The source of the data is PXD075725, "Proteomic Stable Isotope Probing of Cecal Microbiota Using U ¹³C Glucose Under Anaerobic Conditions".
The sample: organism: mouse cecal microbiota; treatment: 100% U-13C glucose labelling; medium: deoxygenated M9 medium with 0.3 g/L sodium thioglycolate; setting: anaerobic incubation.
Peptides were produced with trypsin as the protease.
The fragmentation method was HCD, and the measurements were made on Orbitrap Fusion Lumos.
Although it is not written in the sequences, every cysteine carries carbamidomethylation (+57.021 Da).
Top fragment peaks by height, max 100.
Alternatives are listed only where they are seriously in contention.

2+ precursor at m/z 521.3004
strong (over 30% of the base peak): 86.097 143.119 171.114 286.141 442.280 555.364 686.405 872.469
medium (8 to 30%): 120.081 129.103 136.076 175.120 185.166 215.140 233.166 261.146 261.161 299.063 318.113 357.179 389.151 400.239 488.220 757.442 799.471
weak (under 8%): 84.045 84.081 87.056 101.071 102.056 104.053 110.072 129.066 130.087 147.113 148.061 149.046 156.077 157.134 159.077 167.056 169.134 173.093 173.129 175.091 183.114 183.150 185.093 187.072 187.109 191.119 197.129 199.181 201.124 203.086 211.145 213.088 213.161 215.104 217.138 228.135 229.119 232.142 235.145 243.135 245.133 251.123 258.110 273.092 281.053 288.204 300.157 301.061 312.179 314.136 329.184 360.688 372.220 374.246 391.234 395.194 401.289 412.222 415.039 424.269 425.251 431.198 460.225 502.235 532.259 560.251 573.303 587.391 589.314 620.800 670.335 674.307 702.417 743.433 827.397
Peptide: EIPDSVILR 98%
Mods: none | Calculated monoisotopic mass: 1040.5866 Da | Matched intensity: 17% | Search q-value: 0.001
Identified fragments: 175.12 [y1], 288.20 [y2], 401.29 [y3], 587.39 [y5], 702.42 [y6], 799.47 [y7], 400.24 [y7++], 243.14 [b2], 391.23 [y7-H2O++], 102.06 [a1], 215.14 [a2], 84.05 [imm E-H2O], 86.10 [imm L/I]
Probable second peptide in the scan: AVDAMIPIGR, charge 2, m/z 521.79; its peaks: 171.11 [b2], 232.14 [y2], 286.14 [b3], 357.18 [b4], 442.28 [y4], 488.22 [b5], 555.36 [y5], 686.41 [y6], 757.44 [y7], 872.47 [y8]